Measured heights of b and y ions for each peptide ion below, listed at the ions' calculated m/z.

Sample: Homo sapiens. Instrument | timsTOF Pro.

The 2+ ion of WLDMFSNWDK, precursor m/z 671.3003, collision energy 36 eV
448.22 : 100 "y3",
546.24 : 31 "b4",
562.26 : 33 "y4",
649.29 : 50 "y5",
796.36 : 30 "y6",
1042.43 : 69 "y8",
1155.51 : 25 "y9"

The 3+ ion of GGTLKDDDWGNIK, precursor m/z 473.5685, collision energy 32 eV
431.26 : 83 "y4",
545.76 : 93 "y9^2",
617.34 : 46 "y5",
732.37 : 69 "y6",
802.36 : 100 "b8",
847.39 : 45 "y7"

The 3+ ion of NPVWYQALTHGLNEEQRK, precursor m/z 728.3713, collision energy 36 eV
311.17 : 43 "b3",
431.27 : 56 "y3",
497.25 : 39 "b4",
634.31 : 51 "b11^2",
662.85 : 19 "y11^2",
689.36 : 67 "y5",
698.37 : 100 "y12^2",
762.40 : 60 "y13^2",
803.40 : 26 "y6",
843.93 : 57 "y14^2",
936.97 : 80 "y15^2",
973.51 : 35 "y8",
986.51 : 47 "y16^2",
1035.03 : 38 "y17^2",
1211.61 : 64 "y10"

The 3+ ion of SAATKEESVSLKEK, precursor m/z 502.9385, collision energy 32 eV
294.65 : 8 "b6^2",
404.25 : 21 "y3",
452.22 : 88 "b9^2",
517.33 : 70 "y4",
588.30 : 38 "b6",
588.83 : 93 "y10^2",
604.37 : 90 "y5",
639.35 : 72 "y11^2",
674.87 : 100 "y12^2",
717.34 : 43 "b7",
804.37 : 69 "b8",
903.44 : 45 "b9",
919.51 : 47 "y8",
1048.55 : 20 "y9",
1176.65 : 27 "y10"

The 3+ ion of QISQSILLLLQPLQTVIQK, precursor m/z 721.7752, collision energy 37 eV
242.15 : 43 "b2",
388.26 : 6 "y3",
457.24 : 55 "b4",
463.79 : 100 "y8^2",
487.32 : 56 "y4",
544.27 : 97 "b5",
588.37 : 33 "y5",
657.36 : 45 "b6",
716.43 : 56 "y6",
770.44 : 61 "b7",
829.51 : 27 "y7",
883.52 : 25 "b8",
926.57 : 50 "y8",
1054.63 : 41 "y9",
1167.71 : 10 "y10"

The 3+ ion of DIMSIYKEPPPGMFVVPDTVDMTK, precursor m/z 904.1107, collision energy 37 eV
360.16 : 54 "b3",
447.19 : 32 "b4",
453.72 : 71 "y8^2",
494.23 : 34 "y4",
503.25 : 46 "y9^2",
587.79 : 21 "b10^2",
664.83 : 66 "b12^2",
694.34 : 42 "y6",
730.35 : 49 "b13^2",
803.89 : 10 "b14^2",
809.37 : 24 "y7",
817.40 : 23 "y15^2",
851.43 : 5 "b7",
853.42 : 100 "b15^2",
865.93 : 44 "y16^2",
906.42 : 20 "y8",
980.48 : 32 "b8",
1005.49 : 38 "y9",
1077.53 : 12 "b9",
1241.61 : 25 "y22^2",
1328.66 : 18 "b12"

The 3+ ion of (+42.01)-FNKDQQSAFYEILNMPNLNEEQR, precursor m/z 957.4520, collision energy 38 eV
303.18 : 31 "y2",
500.25 : 67 "y8^2",
561.26 : 39 "y4",
565.77 : 80 "y9^2",
622.79 : 49 "y10^2",
636.29 : 46 "b10^2",
675.31 : 62 "y5",
675.31 : 37 "b5",
679.33 : 63 "y11^2",
700.81 : 100 "b11^2",
735.87 : 94 "y12^2",
757.35 : 62 "b12^2",
788.39 : 32 "y6",
800.39 : 48 "y13^2",
803.37 : 43 "b6",
813.89 : 47 "b13^2",
870.92 : 48 "b14^2",
890.40 : 35 "b7",
902.43 : 43 "y7",
936.44 : 94 "b15^2",
999.49 : 38 "y8",
1108.51 : 45 "b9",
1130.53 : 42 "y9",
1162.55 : 45 "y19^2",
1244.57 : 29 "y10",
1271.57 : 26 "b10",
1357.65 : 16 "y11",
1400.61 : 26 "b11"

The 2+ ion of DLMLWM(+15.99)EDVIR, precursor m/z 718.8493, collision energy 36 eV
360.16 : 42 "b3",
387.27 : 6 "y3",
473.24 : 39 "b4",
502.30 : 61 "y4",
631.34 : 62 "y5",
778.38 : 96 "y6",
935.40 : 34 "b7",
964.46 : 100 "y7",
1077.54 : 57 "y8",
1208.58 : 37 "y9"

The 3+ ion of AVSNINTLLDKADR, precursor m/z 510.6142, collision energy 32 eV
489.28 : 92 "y4",
523.29 : 95 "y9^2",
579.83 : 100 "y10^2",
604.30 : 23 "y5",
717.39 : 32 "y6",
813.45 : 41 "b8",
830.47 : 72 "y7",
931.52 : 94 "y8",
1045.56 : 70 "y9",
1158.65 : 44 "y10"

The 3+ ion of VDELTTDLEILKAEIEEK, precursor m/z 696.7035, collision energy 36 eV
344.15 : 47 "b3",
405.20 : 66 "y3",
480.27 : 86 "y8^2",
518.28 : 97 "y4",
536.82 : 69 "y9^2",
601.34 : 64 "y10^2",
647.32 : 42 "y5",
657.88 : 65 "y11^2",
659.32 : 39 "b6",
718.36 : 58 "y6",
765.92 : 58 "y13^2",
816.44 : 100 "y14^2",
846.46 : 56 "y7",
872.98 : 46 "y15^2",
937.50 : 42 "y16^2",
959.54 : 46 "y8",
995.02 : 45 "y17^2",
1072.62 : 35 "y9",
1201.67 : 56 "y10",
1314.75 : 39 "y11",
1631.87 : 28 "y14"

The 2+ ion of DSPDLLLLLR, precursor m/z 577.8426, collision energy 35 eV
288.20 : 25 "y2",
401.29 : 52 "y3",
514.37 : 37 "y4",
528.23 : 32 "b5",
627.46 : 100 "y5",
740.54 : 39 "y6",
855.57 : 17 "y7",
952.62 : 55 "y8"

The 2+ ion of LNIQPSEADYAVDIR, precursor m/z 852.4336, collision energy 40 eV
228.13 : 100 "b2",
288.20 : 28 "y2",
341.22 : 53 "b3",
403.23 : 44 "y3",
469.28 : 59 "b4",
566.33 : 43 "b5",
573.34 : 26 "y5",
736.40 : 73 "y6",
851.43 : 60 "y7",
922.46 : 52 "y8",
1051.51 : 26 "y9",
1235.59 : 46 "y11",
1363.65 : 35 "y12"

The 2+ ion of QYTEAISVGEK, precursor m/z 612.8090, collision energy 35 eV
292.13 : 36 "b2",
333.18 : 100 "y3",
519.28 : 98 "y5",
593.26 : 49 "b5",
703.40 : 81 "y7",
832.44 : 46 "y8",
933.49 : 60 "y9"